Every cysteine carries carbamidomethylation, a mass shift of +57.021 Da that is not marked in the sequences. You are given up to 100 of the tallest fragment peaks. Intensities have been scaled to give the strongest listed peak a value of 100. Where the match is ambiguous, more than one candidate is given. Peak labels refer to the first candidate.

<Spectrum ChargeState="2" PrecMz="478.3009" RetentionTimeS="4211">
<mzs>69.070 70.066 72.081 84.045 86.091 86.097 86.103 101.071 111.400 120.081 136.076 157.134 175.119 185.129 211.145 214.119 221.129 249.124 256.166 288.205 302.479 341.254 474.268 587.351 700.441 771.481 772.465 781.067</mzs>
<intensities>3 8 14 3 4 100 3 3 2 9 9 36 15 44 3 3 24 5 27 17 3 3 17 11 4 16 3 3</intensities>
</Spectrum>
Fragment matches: 84.045 -> imm. E-H2O; 86.097 -> imm. L/I; 157.134 -> a2; 175.119 -> y1; 185.129 -> b2; 256.166 -> b3; 288.205 -> y2; 474.268 -> y4; 587.351 -> y5; 700.441 -> y6; 771.481 -> y7
Rank 1: IAALIGELR (confident, 99%)
Mods: none
Formula: C43H78N12O12
Residues the ladder does not order: I1-A2, G6-E7

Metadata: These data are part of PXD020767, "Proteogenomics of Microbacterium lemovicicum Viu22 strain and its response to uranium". The sample is from Microbacterium sp. LEw-1055. Conditions of this sample: strain: Viu22. Proteins were subjected to digestion with trypsin. Acquired on Q Exactive HF.